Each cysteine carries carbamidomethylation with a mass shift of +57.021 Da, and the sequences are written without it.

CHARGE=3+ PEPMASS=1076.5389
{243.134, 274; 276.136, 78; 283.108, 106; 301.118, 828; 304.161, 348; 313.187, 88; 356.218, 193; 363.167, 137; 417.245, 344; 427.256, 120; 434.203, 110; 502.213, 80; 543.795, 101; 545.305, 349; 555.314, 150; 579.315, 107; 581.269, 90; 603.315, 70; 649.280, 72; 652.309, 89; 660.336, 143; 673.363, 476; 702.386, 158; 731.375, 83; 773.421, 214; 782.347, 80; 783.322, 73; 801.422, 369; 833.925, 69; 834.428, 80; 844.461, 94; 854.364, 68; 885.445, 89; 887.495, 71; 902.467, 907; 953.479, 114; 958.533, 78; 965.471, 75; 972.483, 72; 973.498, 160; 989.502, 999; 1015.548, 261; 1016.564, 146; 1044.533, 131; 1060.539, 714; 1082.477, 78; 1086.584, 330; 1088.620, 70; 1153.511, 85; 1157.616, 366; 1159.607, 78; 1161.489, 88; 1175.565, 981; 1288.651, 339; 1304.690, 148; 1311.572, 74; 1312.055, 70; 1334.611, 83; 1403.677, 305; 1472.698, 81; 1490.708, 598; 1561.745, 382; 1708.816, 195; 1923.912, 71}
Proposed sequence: LELAQFAELAAFSQFASDLDASTQQQLER - 0.99
Modified residues: none; Calculated mass: 3226.5782 Da; Error: +5.2 ppm; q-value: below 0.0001
Ions assigned: 304.161 (y2), 417.245 (y3), 545.305 (y4), 673.363 (y5), 801.422 (y6), 989.502 (y8), 1060.539 (y9), 1175.565 (y10), 1288.651 (y11), 1403.677 (y12), 1490.708 (y13), 1561.745 (y14), 1708.816 (y15), 1923.912 (y17), 243.134 (b2), 356.218 (b3), 427.256 (b4), 555.314 (b5), 702.386 (b6), 773.421 (b7), 902.467 (b8), 1015.548 (b9), 1086.584 (b10), 1157.616 (b11), 1304.690 (b12), 972.483 (y8-NH3), 1472.698 (y13-H2O), 276.136 (internal-QF), 313.187 (internal-LAQ), 363.167 (internal-FSQ), 434.203 (internal-AFSQ)

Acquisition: Recorded for this sample: organism: Synechococcus; treatment: cyanophage infection. Digestion: trypsin. Fragmentation: HCD; instrument: Q Exactive.